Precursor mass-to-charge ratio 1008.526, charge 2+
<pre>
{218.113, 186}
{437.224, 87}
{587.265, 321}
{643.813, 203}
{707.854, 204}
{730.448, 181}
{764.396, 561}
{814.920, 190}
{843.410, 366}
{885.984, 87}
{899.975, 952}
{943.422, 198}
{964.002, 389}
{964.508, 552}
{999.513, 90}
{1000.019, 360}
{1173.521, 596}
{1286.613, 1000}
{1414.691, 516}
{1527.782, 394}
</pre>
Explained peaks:
* 218.113 = y2
* 730.448 = y7
* 943.422 = b7
* 1173.521 = b9
* 587.265 = b9^2+
* 1286.613 = b10
* 643.813 = b10^2+
* 1414.691 = b11
* 707.854 = b11^2+
* 1527.782 = b12
* 764.396 = b12^2+
* 814.920 = b13^2+
* 899.975 = b15^2+
* 964.002 = b16^2+
* 999.513 = parent-18^2+
* 1000.019 = parent-17^2+
* 964.508 = b16^2+ 13C
ID: MGHRQWFTEIKITGIQA (confidence 0.99)
Modifications: none
Molecular formula: C91H142N26O24S
Matched intensity: 93%
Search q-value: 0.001
Precursor neutral mass: 2015.037 Da
Order taken from the database: M1-F7, T8-E9, G14-I15

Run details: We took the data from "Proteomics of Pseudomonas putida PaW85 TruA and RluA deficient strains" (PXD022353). Source species: Pseudomonas putida KT2440. The sample: strain: PaW85 (KT2440 isogenic); material: whole cells; genotype: wild type; medium: M9 glucose + casamino acids; time: mid-log phase. Digestion was done with trypsin. The measurements were made on LTQ Orbitrap XL.